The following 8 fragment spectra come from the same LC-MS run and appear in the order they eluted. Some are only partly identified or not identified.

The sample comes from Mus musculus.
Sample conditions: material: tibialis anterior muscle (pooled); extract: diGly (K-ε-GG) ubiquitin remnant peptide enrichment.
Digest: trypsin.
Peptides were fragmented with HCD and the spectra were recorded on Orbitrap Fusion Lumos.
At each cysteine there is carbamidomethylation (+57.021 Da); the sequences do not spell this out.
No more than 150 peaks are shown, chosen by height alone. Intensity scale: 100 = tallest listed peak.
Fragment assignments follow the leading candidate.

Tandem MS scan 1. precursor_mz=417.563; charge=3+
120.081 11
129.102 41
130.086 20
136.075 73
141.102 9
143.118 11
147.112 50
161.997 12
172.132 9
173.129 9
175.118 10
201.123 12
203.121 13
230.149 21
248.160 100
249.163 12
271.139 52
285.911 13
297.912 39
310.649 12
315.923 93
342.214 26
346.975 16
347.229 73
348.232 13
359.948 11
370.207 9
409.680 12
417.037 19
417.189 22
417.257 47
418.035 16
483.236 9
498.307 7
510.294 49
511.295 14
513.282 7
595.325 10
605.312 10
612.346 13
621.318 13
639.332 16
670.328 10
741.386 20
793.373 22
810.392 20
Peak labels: 248.160: y2, 347.229: y3, 136.075: immonium Y, 271.139: internal VGN, 147.112: y1, 510.294: y4, 129.102: y1-H2O, 342.214: b2, 793.373: y7-NH3, 230.149: y2-H2O, 810.392: y7, 130.086: y1-NH3, 741.386: b6, 639.332: y5, 511.295: y4 isotope, 621.318: y5-H2O, 348.232: y3 isotope, 612.346: b5, 201.123: internal VT, 249.163: y2 isotope, 595.325: b5-NH3, 173.129: internal VT-CO, 498.307: b4
Potential peptides:
* VK[+114.0429]VGNEYVTK	99%
Formula: C55H91N15O18
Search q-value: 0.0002
Neutral mass: 1249.667 Da
Residues the ladder does not order: V1-K2

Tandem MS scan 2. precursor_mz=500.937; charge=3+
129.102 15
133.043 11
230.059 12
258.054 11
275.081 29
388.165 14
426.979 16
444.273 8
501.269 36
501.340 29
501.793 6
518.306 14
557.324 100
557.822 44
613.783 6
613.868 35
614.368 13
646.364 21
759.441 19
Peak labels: 557.324: y8++, 557.822: y8++ isotope, 613.868: y9++, 275.081: b2, 646.364: y4, 759.441: y5, 518.306: y3, 388.165: b3, 614.368: y9++ isotope, 133.043: a1, 258.054: b2-NH3, 444.273: y6++
Potential peptides:
* CNLPEKLQK[+114.0429]TR	99%
Formula: C62H109N21O20S
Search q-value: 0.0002
Neutral mass: 1499.789 Da
Residues the ladder does not order: C1-N2, P4-E5, K9-R11

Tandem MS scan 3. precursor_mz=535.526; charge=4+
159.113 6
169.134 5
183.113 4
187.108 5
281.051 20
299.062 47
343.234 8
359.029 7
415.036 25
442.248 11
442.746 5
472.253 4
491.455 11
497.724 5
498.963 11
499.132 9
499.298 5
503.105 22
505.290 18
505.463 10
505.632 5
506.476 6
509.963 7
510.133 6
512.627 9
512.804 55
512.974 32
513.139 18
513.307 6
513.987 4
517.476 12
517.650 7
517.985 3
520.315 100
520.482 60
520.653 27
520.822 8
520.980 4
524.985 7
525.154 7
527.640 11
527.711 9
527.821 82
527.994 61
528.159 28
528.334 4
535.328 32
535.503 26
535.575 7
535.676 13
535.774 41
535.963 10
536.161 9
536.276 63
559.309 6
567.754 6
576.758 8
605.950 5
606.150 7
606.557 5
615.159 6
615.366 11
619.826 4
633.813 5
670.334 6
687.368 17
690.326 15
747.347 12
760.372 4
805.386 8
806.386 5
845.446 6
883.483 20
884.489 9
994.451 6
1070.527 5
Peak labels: 883.483: y8, 687.368: y6, 442.248: y8++, 884.489: y8 isotope, 343.234: y3, 670.334: y6-NH3, 559.309: y5, 159.113: a2, 187.108: b2, 442.746: y8++ isotope
Potential peptides:
* VSAVNHYGK[+114.0429]GEPVQSEPVK	90%
Formula: C93H147N27O31
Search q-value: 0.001
Neutral mass: 2138.075 Da
Residues the ladder does not order: V1-S2, A3-E11, P12-V13, S15-E16, P17-K19

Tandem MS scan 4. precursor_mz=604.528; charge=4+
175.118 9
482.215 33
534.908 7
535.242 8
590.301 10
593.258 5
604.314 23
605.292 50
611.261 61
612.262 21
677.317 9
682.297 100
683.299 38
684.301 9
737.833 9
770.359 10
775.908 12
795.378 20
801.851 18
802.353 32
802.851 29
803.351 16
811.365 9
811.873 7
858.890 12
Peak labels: 682.297: y5, 611.261: y4, 683.299: y5 isotope, 482.215: y3, 802.353: b13-NH3++, 802.851: b13-NH3++ isotope, 612.262: y4 isotope, 795.378: y6, 801.851: b13-H2O++, 803.351: b13-NH3++ 2nd isotope, 858.890: b14-NH3++, 737.833: b12-NH3++, 684.301: y5 2nd isotope, 175.118: y1, 593.258: y4-H2O
Potential peptides:
* QM[+15.9949]KEDAKGK[+114.0429]SEEELAECFR	30%
* QM[+15.9949]K[+114.0429]EDAKGKSEEELAECFR	30%
* QM[+15.9949]KEDAK[+114.0429]GKSEEELAECFR	30%
Neutral mass: 2414.083 Da

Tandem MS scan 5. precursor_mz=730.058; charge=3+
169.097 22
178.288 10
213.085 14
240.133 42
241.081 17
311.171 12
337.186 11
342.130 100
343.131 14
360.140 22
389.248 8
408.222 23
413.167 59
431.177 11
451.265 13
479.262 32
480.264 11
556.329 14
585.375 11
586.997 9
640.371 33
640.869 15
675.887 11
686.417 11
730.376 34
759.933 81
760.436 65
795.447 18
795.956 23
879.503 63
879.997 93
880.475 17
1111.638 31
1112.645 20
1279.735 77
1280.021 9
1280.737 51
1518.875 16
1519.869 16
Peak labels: 342.130: b3-H2O, 879.997: y17++ isotope, 759.933: y14++, 1279.735: y11, 760.436: y14++ isotope, 879.503: y17++, 413.167: b4-H2O, 1280.737: y11 isotope, 240.133: internal APA, 640.371: y11++, 479.262: internal PAAPAA, 1111.638: y9, 795.956: y15++ isotope, 408.222: internal PAAPA, 360.140: b3, 169.097: internal AP, 1112.645: y9 isotope, 795.447: y15++, 241.081: b2-H2O, 1519.869: y14 isotope, 1518.875: y14, 640.869: y11++ isotope, 556.329: y9++, 343.131: b3-H2O isotope, 311.171: internal APAA, 480.264: internal PAAPAA isotope, 431.177: b4, 585.375: y4, 686.417: y5, 675.887: y12++, 337.186: internal PAAP, 389.248: y2
Potential peptides:
* [+42.0106]-SETAPAAPAAPAPAEKTPVK[+114.0429]K	98%
Formula: C96H158N26O32
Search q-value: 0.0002
Neutral mass: 2187.152 Da
Residues the ladder does not order: S1-T3, P5-A6, P8-A9, P11-A12, P13-K16, P18-V19, K20-K21

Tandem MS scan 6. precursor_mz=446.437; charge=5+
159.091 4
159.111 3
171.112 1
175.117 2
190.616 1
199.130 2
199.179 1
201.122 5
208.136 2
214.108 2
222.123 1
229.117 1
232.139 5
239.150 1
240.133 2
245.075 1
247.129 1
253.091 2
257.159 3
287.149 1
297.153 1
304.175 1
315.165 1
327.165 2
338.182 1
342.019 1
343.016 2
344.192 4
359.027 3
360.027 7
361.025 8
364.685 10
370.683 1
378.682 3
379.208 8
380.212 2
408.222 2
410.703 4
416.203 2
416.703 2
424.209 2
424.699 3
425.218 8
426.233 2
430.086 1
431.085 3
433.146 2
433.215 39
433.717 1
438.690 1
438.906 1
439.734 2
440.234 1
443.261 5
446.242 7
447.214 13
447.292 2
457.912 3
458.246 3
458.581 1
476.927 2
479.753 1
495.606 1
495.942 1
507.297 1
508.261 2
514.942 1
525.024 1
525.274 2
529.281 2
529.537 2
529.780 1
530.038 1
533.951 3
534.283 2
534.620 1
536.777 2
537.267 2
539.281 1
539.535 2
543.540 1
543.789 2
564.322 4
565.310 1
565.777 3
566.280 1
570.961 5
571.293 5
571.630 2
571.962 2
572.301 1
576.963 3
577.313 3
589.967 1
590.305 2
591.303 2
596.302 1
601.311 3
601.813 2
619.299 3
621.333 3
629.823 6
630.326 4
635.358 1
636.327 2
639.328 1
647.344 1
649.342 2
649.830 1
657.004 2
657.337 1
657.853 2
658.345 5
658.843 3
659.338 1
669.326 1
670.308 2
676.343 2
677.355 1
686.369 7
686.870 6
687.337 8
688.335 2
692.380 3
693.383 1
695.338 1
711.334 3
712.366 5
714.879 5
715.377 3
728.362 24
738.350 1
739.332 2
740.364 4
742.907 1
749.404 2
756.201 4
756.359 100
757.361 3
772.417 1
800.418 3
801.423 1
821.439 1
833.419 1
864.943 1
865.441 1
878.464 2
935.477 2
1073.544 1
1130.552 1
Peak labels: 379.208: y3, 687.337: b6, 658.345: y9++, 232.139: y2, 714.879: y10++, 443.261: b4, 159.091: immonium W, 344.192: b3, 800.418: b7, 715.377: y10++ isotope, 658.843: y9++ isotope, 257.159: b2, 749.404: y5, 240.133: b2-NH3, 670.308: b6-NH3, 688.335: b6 isotope, 935.477: y6, 649.342: y9-H2O++, 380.212: y3 isotope, 175.117: y1, 536.777: y7++, 426.233: b4-NH3, 327.165: b3-NH3, 476.927: y10+++, 801.423: b7 isotope, 772.417: a7, 659.338: a6, 647.344: b11++, 649.830: y9-NH3++, 239.150: b2-H2O, 669.326: b6-H2O
Potential peptides:
* KQSVEDILKDHWQK[+114.0429]FGR	80%
* KQSVEDILK[+114.0429]DHWQKFGR	20%
Neutral mass: 2227.149 Da

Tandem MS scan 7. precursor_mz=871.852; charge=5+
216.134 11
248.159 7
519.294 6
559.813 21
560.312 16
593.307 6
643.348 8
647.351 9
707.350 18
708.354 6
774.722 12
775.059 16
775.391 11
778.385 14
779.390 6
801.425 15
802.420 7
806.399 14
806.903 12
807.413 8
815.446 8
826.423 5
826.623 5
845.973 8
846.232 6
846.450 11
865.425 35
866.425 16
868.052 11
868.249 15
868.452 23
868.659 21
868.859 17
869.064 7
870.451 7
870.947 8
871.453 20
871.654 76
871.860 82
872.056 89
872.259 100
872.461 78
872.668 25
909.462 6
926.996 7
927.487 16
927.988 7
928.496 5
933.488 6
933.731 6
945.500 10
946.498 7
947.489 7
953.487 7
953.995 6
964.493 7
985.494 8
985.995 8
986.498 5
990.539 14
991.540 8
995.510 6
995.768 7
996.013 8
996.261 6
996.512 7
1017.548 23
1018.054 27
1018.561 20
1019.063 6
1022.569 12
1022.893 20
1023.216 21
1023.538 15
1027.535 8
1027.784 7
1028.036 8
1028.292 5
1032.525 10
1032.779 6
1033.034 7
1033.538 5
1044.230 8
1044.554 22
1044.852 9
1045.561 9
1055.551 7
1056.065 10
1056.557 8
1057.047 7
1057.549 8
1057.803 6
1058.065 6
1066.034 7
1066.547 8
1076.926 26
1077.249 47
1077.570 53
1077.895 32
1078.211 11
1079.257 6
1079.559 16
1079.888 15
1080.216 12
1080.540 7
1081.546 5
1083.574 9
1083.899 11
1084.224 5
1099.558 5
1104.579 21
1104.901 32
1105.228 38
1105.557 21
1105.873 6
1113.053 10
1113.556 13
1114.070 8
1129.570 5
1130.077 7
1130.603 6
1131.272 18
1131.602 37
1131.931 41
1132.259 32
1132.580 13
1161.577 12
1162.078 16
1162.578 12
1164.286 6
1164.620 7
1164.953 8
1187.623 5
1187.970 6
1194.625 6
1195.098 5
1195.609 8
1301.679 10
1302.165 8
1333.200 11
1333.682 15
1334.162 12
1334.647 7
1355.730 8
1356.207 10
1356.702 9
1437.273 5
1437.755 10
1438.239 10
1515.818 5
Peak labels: 872.259: parent^5 2nd isotope, 872.056: parent^5 isotope, 871.860: parent^5, 872.461: parent^5 3rd isotope, 1131.931: b31+++ 2nd isotope, 1131.602: b31+++ isotope, 865.425: y8, 1132.259: b31+++ 3rd isotope, 1018.054: b19++ isotope, 1076.926: b30+++, 1017.548: b19++, 868.452: parent-NH3^5, 1044.554: b10, 868.659: parent-NH3^5 isotope, 1104.579: y30+++, 1018.561: b19++ 2nd isotope, 707.350: y6, 1131.272: b31+++, 868.859: parent-NH3^5 2nd isotope, 927.487: b9-H2O, 866.425: y8 isotope, 1162.078: y21++ isotope, 775.059: y21+++ isotope, 801.425: y8-CH4SO, 868.249: parent-H2O^5, 778.385: y7, 1113.556: y20++ isotope, 774.722: y21+++, 1161.577: y21++, 1022.569: b29+++, 1162.578: y21++ 2nd isotope, 1333.200: y24++, 775.391: y21+++ 2nd isotope, 1113.053: y20++, 945.500: b9, 647.351: internal PIVAEH, 1045.561: b10 isotope, 985.494: y17++, 985.995: y17++ isotope, 643.348: y6-CH4SO, 1027.535: b10-NH3, 1164.953: b32+++ 2nd isotope, 845.973: b16++, 964.493: y9, 946.498: b9 isotope, 869.064: parent-NH3^5 3rd isotope, 1164.620: b32+++ isotope, 593.307: y5, 708.354: y6 isotope, 1019.063: b19++ 3rd isotope, 779.390: y7 isotope, 1164.286: b32+++, 519.294: b5, 928.496: b9-H2O isotope, 986.498: y17++ 2nd isotope
Potential peptides:
* FGVSKPLESVPIVAEHPFVPPSAPTRPEVYYVSANAM[+15.9949]SIR	90%
Formula: C200H308N50O57S
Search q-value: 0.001
Neutral mass: 4354.224 Da
Residues the ladder does not order: F1-K5, P6-S9, P11-H16, P17-V19, P21-A23, P24-V29, A36-R40

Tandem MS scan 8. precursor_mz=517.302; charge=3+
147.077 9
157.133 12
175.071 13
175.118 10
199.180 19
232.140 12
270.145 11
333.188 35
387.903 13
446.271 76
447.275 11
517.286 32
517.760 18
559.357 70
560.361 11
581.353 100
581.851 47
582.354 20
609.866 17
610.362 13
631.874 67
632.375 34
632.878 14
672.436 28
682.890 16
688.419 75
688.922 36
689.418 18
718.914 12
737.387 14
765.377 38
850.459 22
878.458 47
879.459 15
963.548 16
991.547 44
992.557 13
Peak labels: 446.271: b4, 559.357: b5, 991.547: y7, 333.188: b3, 682.890: y10++, 992.557: y7 isotope, 447.275: b4 isotope, 560.361: b5 isotope, 175.118: y1
Potential peptides:
* GKFLLM[+15.9949]LQSVK[+114.0429]R	80%
* GKFLLLM[+15.9949]QSVK[+114.0429]R	5%
Neutral mass: 1548.884 Da